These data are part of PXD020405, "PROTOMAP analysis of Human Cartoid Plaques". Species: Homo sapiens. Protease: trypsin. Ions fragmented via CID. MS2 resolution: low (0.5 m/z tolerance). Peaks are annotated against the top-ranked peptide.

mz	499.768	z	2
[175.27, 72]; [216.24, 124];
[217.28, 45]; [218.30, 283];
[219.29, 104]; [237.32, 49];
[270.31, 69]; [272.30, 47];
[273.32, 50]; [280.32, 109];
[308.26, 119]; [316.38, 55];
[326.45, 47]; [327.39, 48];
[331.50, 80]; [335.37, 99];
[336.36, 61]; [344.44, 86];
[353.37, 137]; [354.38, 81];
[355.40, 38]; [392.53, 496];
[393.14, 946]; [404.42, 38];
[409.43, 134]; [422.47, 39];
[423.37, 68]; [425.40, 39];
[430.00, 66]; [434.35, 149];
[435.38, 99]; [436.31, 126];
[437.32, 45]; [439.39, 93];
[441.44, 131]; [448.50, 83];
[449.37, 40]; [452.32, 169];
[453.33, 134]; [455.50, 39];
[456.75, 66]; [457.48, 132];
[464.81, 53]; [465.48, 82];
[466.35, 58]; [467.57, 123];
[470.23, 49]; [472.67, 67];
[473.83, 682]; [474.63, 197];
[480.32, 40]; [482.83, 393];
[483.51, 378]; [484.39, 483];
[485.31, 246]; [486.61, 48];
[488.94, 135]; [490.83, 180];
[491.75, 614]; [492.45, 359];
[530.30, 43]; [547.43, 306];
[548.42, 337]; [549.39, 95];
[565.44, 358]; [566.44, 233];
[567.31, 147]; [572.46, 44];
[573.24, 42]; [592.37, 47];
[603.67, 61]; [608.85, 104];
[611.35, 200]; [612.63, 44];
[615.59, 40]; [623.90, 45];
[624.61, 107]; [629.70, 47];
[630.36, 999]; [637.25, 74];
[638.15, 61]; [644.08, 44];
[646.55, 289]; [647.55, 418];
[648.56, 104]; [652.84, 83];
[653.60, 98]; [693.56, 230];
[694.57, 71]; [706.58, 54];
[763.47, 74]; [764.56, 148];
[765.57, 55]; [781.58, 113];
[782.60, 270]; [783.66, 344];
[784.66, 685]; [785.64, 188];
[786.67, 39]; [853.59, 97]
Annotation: 392.53 [y7++], 565.44 [b5], 783.66 [y7], 548.42 [b5-NH3], 547.43 [y5], 646.55 [y6], 218.30 [y2], 490.83 [precursor-H2O++], 452.32 [b4], 434.35 [y4], 764.56 [b7-NH3], 353.37 [b3], 216.24 [b2], 781.58 [b7], 549.39 [b5-NH3 iso1], 763.47 [b7-H2O]
Rank 1: SQHVISEAK
Estimated probability: 99%
Modifications: none; Matched intensity: 23%; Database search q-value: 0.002; Species: Homo sapiens; Observed mass: 997.521 Da; Cleavage: one end was not made by the enzyme